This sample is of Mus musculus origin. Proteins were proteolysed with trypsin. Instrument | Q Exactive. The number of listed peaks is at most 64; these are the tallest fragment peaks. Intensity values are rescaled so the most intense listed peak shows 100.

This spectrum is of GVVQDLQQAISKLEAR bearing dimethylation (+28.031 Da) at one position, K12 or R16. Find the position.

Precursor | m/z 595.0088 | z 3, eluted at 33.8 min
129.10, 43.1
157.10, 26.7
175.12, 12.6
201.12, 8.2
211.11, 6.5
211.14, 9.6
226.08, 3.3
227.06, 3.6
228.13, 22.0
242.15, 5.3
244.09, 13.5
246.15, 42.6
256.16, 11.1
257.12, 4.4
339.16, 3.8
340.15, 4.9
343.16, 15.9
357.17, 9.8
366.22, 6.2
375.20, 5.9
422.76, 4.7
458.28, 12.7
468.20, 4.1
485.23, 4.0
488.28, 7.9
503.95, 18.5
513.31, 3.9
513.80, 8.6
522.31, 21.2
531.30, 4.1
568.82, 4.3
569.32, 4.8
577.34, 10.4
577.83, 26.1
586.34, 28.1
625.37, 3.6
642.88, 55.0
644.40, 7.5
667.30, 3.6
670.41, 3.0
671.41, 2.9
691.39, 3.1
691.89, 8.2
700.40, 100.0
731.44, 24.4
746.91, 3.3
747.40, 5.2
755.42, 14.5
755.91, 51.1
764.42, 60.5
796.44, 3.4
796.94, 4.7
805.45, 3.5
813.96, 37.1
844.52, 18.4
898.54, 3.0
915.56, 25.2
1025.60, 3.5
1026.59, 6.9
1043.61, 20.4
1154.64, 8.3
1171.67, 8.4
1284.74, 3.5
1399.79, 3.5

GVVQDLQQAISK[Dimethyl]LEAR, with K12 as the site. Take y1 at 175.12, y2 at 246.15 and y4 at 488.28: this evidence fits K12 and not R16.

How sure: 0.90
Assignments: 129.10 = a2 | 157.10 = b2 | 175.12 = y1 | 201.12 = IS internal | 228.13 = VQ internal | 242.15 = LQ internal | 244.09 = QD internal | 246.15 = y2 | 256.16 = b3 | 257.12 = QQ internal | 343.16 = VQD internal | 357.17 = QDL internal | 366.22 = y6++ | 375.20 = y3 | 422.76 = y7++ | 458.28 = y8++ | 485.23 = QDLQ internal | 488.28 = y4 | 513.31 = y9-H2O++ | 513.80 = y9-NH3++ | 522.31 = y9++ | 577.34 = y10-H2O++ | 577.83 = y10-NH3++ | 586.34 = y10++ | 642.88 = y11++ | 644.40 = y5 | 691.39 = y12-H2O++ | 691.89 = y12-NH3++ | 700.40 = y12++ | 731.44 = y6 | 755.42 = y13-H2O++ | 755.91 = y13-NH3++ | 764.42 = y13++ | 805.45 = y14-NH3++ | 813.96 = y14++ | 844.52 = y7 | 898.54 = y8-NH3 | 915.56 = y8 | 1025.60 = y9-H2O | 1026.59 = y9-NH3 | 1043.61 = y9 | 1154.64 = y10-NH3 | 1171.67 = y10 | 1399.79 = y12